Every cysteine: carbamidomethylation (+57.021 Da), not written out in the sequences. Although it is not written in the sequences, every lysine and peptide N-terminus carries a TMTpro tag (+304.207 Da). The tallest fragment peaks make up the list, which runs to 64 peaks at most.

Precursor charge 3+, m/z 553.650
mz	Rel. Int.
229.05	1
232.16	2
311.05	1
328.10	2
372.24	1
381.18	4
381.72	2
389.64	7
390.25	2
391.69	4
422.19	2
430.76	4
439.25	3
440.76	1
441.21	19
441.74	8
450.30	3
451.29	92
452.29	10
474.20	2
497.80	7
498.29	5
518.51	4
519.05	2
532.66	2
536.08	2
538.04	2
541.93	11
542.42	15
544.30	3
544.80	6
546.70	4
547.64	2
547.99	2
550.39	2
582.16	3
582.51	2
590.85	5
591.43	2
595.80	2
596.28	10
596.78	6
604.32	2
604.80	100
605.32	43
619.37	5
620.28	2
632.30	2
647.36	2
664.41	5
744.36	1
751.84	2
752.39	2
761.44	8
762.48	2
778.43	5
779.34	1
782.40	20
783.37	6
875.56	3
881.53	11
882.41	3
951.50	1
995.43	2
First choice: EGGAYVNNVK 99%
Monoisotopic mass: 1657.9285 Da
Matched intensity: 63%
Cleavages seen: 6 of 9
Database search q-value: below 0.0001
Order not shown by the fragments: E1-A4
Ion assignments: b5^2 (391.69); y5^2 (439.25); b6^2 (441.21); y1 (451.29); y1 isotope (452.29); b7^2 (498.29); y2 (550.39); b9-H2O^2 or b9-NH3^2 (596.28); b9^2 (604.80); b4 (619.37); b4 isotope (620.28); y3-NH3 (647.36); y3 (664.41); y4-NH3 (761.44); y4-NH3 isotope (762.48); y4 (778.43); y4 isotope (779.34); b5 (782.40); b5 isotope (783.37); b6 (881.53); b6 isotope (882.41)

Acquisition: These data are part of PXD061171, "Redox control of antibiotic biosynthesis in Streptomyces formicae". The sample under study is from Streptomyces formicae. Experimental condition: material: whole-cell biomass; medium: SFM agar; time: 5 days growth. Enzyme: trypsin. MS instrument: Orbitrap Eclipse | fragmentation: CID. Expect fragment mass errors of up to 0.5 m/z.